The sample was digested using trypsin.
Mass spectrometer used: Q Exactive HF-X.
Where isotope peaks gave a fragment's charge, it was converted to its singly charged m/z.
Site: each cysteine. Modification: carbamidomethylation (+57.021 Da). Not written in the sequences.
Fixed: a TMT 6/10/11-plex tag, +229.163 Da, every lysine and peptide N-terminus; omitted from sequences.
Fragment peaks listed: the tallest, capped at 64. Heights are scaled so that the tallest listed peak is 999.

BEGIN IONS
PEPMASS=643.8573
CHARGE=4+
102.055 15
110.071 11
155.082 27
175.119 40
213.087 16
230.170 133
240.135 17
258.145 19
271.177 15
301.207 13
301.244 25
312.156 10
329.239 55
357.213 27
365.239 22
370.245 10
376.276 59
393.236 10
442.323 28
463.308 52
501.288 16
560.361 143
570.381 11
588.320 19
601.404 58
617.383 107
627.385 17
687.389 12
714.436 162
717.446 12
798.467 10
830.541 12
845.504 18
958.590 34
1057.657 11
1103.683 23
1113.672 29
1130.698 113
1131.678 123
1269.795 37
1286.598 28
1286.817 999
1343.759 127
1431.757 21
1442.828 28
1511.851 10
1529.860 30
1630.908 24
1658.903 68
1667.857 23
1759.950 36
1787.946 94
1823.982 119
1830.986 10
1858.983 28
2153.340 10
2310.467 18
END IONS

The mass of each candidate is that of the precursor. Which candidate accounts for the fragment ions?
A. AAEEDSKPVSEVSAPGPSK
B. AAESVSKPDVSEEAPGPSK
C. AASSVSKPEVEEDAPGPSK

B, i.e. AAESVSKPDVSEEAPGPSK.

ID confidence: near certain
Peak identities: 102.055 [E immonium]; 230.170 [cleaved tag]; 301.207 [b(1)]; 312.156 [int(PDV)]; 376.276 [y(1)]; 393.236 [y(6)++]; 463.308 [y(2)]; 501.288 [b(3)]; 560.361 [y(3)]; 588.320 [b(4)]; 617.383 [y(4)]; 687.389 [b(5)]; 714.436 [y(5)]; 1103.683 [a(7)]; 1113.672 [b(7)-H2O]; 1131.678 [b(7)]; 1343.759 [b(9)]; 1442.828 [b(10)]; 1511.851 [b(11)-H2O]; 1529.860 [b(11)]; 1630.908 [a(12)]; 1658.903 [b(12)]; 1759.950 [a(13)]; 1787.946 [b(13)]; 1830.986 [a(14)]; 1858.983 [b(14)]